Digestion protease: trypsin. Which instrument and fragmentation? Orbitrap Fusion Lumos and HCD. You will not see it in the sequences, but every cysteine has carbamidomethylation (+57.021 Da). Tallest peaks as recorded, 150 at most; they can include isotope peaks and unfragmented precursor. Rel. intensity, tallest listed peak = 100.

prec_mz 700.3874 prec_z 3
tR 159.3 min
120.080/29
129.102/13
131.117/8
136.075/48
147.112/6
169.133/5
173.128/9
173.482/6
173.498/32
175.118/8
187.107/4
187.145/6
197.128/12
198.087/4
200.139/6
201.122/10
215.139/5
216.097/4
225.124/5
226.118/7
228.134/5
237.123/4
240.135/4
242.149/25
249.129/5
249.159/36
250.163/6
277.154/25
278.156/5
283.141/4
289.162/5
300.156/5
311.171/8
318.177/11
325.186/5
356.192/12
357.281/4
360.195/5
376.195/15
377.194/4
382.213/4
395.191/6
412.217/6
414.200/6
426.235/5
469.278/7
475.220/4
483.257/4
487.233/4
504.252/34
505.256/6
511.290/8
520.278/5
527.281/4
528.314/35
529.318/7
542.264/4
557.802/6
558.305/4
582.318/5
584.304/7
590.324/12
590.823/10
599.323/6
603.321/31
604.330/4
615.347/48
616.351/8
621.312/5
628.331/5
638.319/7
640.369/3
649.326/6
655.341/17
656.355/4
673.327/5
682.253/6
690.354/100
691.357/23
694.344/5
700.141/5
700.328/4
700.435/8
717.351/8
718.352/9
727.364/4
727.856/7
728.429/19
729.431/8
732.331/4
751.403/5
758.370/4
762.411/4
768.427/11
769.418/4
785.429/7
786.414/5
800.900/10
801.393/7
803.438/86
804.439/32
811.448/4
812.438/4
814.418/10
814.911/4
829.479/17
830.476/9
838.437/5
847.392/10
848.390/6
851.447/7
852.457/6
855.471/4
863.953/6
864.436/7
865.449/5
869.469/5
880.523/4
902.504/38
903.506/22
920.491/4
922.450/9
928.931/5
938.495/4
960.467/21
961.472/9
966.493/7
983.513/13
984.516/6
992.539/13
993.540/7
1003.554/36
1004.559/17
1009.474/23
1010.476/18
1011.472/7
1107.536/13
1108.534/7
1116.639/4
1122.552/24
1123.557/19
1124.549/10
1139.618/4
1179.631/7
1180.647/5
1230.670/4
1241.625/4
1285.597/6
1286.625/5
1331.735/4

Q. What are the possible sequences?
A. LQNLDALTNLTVLSVQSNR
Conf.: firm

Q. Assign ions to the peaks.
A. 173.128 = int(TV-CO); 175.118 = y1; 187.107 = int(SV); 187.145 = int(LT-CO); 197.128 = int(LT-H2O); 198.087 = int(TN-H2O); 200.139 = int(NL-CO); 201.122 = int(TV); 215.139 = int(LT); 216.097 = int(TN); 225.124 = b2-NH3; 228.134 = int(NL); 242.149 = b2; 289.162 = y2; 300.156 = int(LDA); 356.192 = b3; 376.195 = y3; 377.194 = y3 isotope; 414.200 = int(NLDA); 469.278 = b4; 504.252 = y4; 505.256 = y4 isotope; 584.304 = b5; 603.321 = y5; 638.319 = b6-NH3; 655.341 = b6; 673.327 = y6-NH3; 690.354 = y6; 691.357 = y6 isotope; 751.403 = b7-NH3; 768.427 = b7; 785.429 = y7-H2O; 786.414 = y7-NH3; 803.438 = y7; 804.439 = y7 isotope; 869.469 = b8; 902.504 = y8; 903.506 = y8 isotope; 920.491 = y17-H2O++; 966.493 = b9-NH3; 983.513 = b9; 984.516 = b9 isotope; 1003.554 = y9; 1004.559 = y9 isotope; 1116.639 = y10; 1179.631 = b11-H2O; 1230.670 = y11; 1331.735 = y12

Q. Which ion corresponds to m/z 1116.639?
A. You are looking at y10 at m/z 1116.639, which corresponds to the last 10 residues (LTVLSVQSNR), charge 1+.